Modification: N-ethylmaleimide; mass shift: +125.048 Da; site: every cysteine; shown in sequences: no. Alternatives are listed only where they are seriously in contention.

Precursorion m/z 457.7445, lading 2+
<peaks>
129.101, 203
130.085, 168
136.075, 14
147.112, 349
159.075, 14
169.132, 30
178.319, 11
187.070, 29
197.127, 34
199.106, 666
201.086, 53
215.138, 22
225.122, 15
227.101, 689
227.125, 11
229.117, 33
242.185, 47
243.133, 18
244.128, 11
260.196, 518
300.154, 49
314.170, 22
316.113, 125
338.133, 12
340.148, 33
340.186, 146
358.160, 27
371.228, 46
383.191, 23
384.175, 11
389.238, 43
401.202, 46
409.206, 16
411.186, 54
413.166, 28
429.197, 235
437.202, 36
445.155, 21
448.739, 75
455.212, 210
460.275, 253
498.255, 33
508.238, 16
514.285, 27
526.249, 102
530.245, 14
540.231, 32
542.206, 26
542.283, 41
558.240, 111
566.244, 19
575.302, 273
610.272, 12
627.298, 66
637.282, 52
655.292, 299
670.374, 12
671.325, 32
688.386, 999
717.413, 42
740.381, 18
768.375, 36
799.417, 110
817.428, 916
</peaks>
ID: PELDAEIK (near certain)
Mods: none; Share of listed intensity explained: 91%; Bond coverage: 7 of 7; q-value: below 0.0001; Observed mass: 913.474 Da
Assigned peaks: [(147.112, "y1"), (260.196, "y2"), (389.238, "y3"), (460.275, "y4"), (575.302, "y5"), (688.386, "y6"), (817.428, "y7"), (227.101, "b2"), (340.186, "b3"), (455.212, "b4"), (526.249, "b5"), (655.292, "b6"), (768.375, "b7"), (129.101, "y1-H2O"), (130.085, "y1-NH3"), (242.185, "y2-H2O"), (371.228, "y3-H2O"), (670.374, "y6-H2O"), (799.417, "y7-H2O"), (437.202, "b4-H2O"), (508.238, "b5-H2O"), (637.282, "b6-H2O"), (199.106, "a2"), (498.255, "a5"), (627.298, "a6"), (740.381, "a7"), (448.739, "p-H2O++"), (159.075, "DA-CO internal"), (187.070, "DA internal"), (201.086, "AE internal"), (215.138, "EL-CO internal"), (225.122, "EL-H2O internal"), (229.117, "LD internal"), (243.133, "EL internal"), (300.154, "LDA internal"), (314.170, "AEI internal"), (316.113, "DAE internal"), (340.148, "ELD-H2O internal"), (358.160, "ELD internal"), (429.197, "ELDA internal")]

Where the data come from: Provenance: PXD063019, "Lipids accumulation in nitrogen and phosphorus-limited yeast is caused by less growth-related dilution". The study covers Yarrowia lipolytica and Rhodotorula toruloides. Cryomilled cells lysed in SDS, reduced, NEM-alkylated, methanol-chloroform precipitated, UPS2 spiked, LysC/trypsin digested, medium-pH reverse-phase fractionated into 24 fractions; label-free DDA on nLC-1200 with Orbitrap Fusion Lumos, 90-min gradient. The sample: strain: IFO0880; material: cells; method: label-free data-dependent acquisition, Orbitrap Fusion Lumos. Peptides were produced with trypsin as the protease. The peptide ions were fragmented by HCD.